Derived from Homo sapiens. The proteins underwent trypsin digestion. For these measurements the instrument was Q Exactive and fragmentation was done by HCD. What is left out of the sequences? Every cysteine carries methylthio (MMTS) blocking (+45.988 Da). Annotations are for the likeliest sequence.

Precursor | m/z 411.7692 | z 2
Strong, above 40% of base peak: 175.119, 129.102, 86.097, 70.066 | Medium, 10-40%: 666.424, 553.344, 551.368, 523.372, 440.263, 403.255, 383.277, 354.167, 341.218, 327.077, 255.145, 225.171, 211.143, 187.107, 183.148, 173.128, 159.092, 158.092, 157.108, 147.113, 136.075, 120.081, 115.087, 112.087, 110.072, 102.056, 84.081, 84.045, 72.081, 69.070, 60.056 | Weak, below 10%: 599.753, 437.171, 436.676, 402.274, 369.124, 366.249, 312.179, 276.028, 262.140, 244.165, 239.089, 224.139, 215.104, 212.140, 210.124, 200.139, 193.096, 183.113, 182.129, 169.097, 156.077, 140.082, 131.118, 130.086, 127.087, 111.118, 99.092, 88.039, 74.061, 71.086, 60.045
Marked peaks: 86.097 is L/I immonium, 70.066 is P immonium, 175.119 is y(1), 112.087 is R-NH3 immonium, 255.145 is y(2)-NH3, 403.255 is prec-NH3 2+, 440.263 is y(4), 551.368 is b(5), 523.372 is a(5), 158.092 is y(1)-NH3, 157.108 is y(1)-H2O, 666.424 is y(6), 553.344 is y(5), 383.277 is b(3), 366.249 is b(3)-NH3
Hits: {"RLIPAPR": 0.50, "RLLPAPR": 0.50}
The I/L forms fit the peaks equally well.